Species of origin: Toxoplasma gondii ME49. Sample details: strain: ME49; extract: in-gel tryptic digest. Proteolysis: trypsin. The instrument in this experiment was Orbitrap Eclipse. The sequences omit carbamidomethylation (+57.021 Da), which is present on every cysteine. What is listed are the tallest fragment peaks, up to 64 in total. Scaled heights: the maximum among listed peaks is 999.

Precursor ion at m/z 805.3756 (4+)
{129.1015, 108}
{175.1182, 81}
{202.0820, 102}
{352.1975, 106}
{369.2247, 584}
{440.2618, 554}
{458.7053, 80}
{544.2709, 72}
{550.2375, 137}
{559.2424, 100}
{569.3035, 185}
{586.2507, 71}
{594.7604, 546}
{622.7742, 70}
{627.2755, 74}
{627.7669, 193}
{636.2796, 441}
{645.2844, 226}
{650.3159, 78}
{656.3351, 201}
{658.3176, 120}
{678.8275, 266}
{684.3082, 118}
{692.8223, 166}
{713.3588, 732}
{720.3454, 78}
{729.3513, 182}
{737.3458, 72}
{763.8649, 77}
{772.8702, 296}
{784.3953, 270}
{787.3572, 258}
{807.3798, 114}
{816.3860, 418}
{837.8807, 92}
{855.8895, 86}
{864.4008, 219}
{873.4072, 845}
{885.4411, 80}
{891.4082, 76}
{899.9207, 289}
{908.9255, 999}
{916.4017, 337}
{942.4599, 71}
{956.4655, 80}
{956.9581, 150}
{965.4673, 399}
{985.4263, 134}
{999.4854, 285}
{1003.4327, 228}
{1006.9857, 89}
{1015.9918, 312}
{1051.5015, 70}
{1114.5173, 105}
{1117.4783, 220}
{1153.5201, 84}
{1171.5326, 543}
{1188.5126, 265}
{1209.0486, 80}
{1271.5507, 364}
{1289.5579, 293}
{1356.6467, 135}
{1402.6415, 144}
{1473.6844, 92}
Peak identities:
| m/z | ion |
|---|---|
| 175.1182 | y1 +R |
| 369.2247 | y3 +PP |
| 440.2618 | y4 +A |
| 569.3035 | y5 +E |
| 656.3351 | y6 +S |
| 713.3588 | y7 +G |
| 784.3953 | y8 +A |
| 885.4411 | y9 +T |
| 942.4599 | y10 +G |
| 999.4854 | y11 +G |
| 1114.5173 | y12 +D |
| 1171.5326 | y13 +G |
| 650.3159 | y14++ +K |
| 1356.6467 | y15 +G |
| 678.8275 | y15++ |
| 729.3513 | y16++ +T |
| 772.8702 | y17++ +S |
| 816.3860 | y18++ +S |
| 873.4072 | y19++ +N |
| 908.9255 | y20++ +A |
| 965.4673 | y21++ +L |
| 1015.9918 | y22++ +T |
| 1051.5015 | y23++ +A |
| 544.2709 | b5 |
| 658.3176 | b6 +N |
| 787.3572 | b7 +E |
| 916.4017 | b8 +E |
| 458.7053 | b8++ |
| 1003.4327 | b9 +S |
| 1117.4783 | b10 +N |
| 559.2424 | b10++ |
| 1188.5126 | b11 +A |
| 594.7604 | b11++ |
| 1289.5579 | b12 +T |
| 645.2844 | b12++ |
| 1402.6415 | b13 +L |
| 1473.6844 | b14 +A |
| 737.3458 | b14++ |
| 837.8807 | b16++ +NS |
| 352.1975 | y3-NH3 |
| 1153.5201 | y13-H2O |
| 720.3454 | y16-H2O++ |
| 763.8649 | y17-H2O++ |
| 807.3798 | y18-H2O++ |
| 864.4008 | y19-H2O++ |
| 899.9207 | y20-H2O++ |
| 956.4655 | y21-H2O++ |
| 956.9581 | y21-NH3++ |
| 1006.9857 | y22-H2O++ |
| 985.4263 | b9-H2O |
| 550.2375 | b10-H2O++ |
| 586.2507 | b11-NH3++ |
| 1271.5507 | b12-H2O |
| 636.2796 | b12-H2O++ |
| 692.8223 | b13-H2O++ |
| 1209.0486 | b25-H2O++ |
| 202.0820 | int(SN) |
Call: KGETQNEESNATLANSSTGKGDGGTAGSEAPPR
Match confidence: confident, 99%
PTMs: none
Elemental formula: C127H208N42O56
Theoretical neutral mass: 3217.4719 Da
Precursor mass error: +0.4 ppm
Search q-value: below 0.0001
Protein match: Transmembrane protein (TGME49_290700, S8EX63)
Species: Toxoplasma gondii
Precursor neutral mass: 3217.473 Da